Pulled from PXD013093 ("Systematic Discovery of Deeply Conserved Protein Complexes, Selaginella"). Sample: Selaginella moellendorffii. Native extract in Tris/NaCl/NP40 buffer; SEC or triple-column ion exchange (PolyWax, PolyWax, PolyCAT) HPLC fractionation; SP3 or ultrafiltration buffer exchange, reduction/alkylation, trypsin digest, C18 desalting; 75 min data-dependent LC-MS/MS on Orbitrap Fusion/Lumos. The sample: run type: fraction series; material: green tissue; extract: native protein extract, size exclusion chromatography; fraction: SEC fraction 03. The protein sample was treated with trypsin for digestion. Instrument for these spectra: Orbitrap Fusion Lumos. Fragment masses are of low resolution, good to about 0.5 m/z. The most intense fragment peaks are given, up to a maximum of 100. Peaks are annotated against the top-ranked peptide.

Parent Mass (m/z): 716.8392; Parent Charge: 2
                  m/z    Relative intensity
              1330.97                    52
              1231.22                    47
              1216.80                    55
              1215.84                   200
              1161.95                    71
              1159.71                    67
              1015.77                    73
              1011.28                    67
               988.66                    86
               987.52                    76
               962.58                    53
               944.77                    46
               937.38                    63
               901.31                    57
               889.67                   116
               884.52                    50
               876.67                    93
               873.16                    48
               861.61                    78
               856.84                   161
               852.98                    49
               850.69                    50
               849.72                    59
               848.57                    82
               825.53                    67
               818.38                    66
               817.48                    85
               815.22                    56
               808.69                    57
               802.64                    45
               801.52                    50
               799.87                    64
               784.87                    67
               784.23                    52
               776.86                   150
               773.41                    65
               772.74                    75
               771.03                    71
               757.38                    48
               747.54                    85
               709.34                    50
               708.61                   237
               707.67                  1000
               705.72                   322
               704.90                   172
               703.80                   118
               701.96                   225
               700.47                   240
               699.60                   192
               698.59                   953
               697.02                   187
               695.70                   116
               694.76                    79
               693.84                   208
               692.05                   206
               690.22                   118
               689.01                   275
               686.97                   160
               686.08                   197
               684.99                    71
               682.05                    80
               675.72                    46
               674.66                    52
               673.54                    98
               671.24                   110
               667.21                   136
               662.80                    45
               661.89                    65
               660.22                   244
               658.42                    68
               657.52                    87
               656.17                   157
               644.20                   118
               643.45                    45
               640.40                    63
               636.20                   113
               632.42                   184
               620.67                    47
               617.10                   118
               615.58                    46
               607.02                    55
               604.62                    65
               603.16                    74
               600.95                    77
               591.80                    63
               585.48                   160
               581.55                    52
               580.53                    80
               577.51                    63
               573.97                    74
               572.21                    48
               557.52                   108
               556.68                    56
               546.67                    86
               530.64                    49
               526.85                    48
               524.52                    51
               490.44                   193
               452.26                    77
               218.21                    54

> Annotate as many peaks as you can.
y2: 218.21
y5: 632.42
y6: 747.54
y7: 848.57
b5: 585.48
b7: 801.52
b8: 987.52
b10: 1215.84
b11++: 644.20
b4-H2O: 452.26
a5: 557.52
p-H2O++: 707.67
b10 iso1: 1216.80

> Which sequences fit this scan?
* RDPTDTDWLDAK (firm)

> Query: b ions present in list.
b5, b7, b8, b10 and b11.

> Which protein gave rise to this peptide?
Tyrosinase copper-binding domain-containing protein (SELMODRAFT_164684, D8QTP9), residues 387 to 398 (shared; other genes: 1).

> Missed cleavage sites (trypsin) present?
Missed after R1; count 1.

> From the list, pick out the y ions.
y2, y5, y6 and y7.